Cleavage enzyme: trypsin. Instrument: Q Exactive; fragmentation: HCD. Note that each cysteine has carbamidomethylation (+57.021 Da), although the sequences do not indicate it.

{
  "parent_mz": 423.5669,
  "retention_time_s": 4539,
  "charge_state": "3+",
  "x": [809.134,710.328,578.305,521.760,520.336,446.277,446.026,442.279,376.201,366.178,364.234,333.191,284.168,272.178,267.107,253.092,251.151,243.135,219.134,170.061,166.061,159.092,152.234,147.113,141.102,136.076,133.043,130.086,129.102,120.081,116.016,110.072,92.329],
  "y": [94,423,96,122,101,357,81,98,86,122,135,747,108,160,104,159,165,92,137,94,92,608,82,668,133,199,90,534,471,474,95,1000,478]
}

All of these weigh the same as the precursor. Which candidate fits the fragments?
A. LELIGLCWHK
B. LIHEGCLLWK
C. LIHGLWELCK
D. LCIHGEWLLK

LIHEGCLLWK, listed as B.

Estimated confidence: very high, 99%
Labelled peaks:
y1 147.11
y2 333.19
y3 446.28
y8^2 521.76
y9^2 578.31
b3 364.23
b6 710.33
y1-H2O 129.10
y1-NH3 130.09
internal-IH 251.15
internal-HE 267.11
Imm-H 110.07
Imm-C(cam) 133.04
Imm-W 159.09